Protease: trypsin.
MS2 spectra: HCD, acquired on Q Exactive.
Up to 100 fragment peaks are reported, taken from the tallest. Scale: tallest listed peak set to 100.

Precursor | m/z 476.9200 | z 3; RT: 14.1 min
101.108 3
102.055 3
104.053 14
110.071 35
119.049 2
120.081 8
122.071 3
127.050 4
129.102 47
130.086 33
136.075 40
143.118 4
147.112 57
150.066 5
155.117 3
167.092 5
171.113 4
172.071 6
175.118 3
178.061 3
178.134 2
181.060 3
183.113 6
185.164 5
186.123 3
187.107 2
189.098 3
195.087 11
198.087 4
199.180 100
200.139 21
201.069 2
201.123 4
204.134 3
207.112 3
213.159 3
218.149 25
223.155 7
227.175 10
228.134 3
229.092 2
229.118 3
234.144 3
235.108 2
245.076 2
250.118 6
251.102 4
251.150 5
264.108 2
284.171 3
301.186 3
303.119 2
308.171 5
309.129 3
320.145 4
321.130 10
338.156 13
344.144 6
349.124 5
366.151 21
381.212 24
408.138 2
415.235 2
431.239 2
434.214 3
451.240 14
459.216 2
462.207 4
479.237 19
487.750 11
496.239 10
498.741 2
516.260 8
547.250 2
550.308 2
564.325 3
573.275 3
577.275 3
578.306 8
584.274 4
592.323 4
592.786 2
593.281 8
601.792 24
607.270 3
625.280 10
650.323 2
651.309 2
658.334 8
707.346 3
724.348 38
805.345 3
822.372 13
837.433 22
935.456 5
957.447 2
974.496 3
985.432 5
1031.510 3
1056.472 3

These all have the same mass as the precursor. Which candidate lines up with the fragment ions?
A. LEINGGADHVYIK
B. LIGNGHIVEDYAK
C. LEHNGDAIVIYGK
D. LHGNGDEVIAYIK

Answer: B, LIGNGHIVEDYAK. Totals of matched b and y ions: 2 for A, 16 for B, 3 for C and 7 for D.

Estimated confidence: 99%
Fragment matches: a(2) 199.180; y(1) 147.112; y(1)-H2O 129.102; immonium Y 136.075; y(6) 724.348; immonium H 110.071; y(1)-NH3 130.086; y(2) 218.149; y(3) 381.212; y(11)(2+) 601.792; y(7) 837.433; internal GNGH 366.151; y(2)-H2O 200.139; y(8)-NH3(2+) 479.237; y(8)(2+) 487.750; internal GH 195.087; y(4) 496.239; b(2) 227.175; y(5) 625.280; y(12)(2+) 658.334; y(11)-NH3(2+) 593.281; y(9)(2+) 516.260; internal HI-CO 223.155; internal GN 172.071; internal VED 344.144; internal HI 251.150; internal GH-CO 167.092; internal IV-CO 185.164; internal GHI 308.171; internal IG 171.113; b(6) 592.323; internal IG-CO 143.118; y(2)-NH3 201.123; internal VE 229.118; y(5)-H2O 607.270; a(6) 564.325; y(8) 974.496; y(10)(2+) 573.275; y(9) 1031.510; internal NGH 309.129; immonium K 101.108; immonium E 102.055; internal IV 213.159; internal YA-CO 207.112; internal ED 245.076; internal EDY 408.138; y(11)-H2O(2+) 592.786; internal GNG 229.092; internal YA 235.108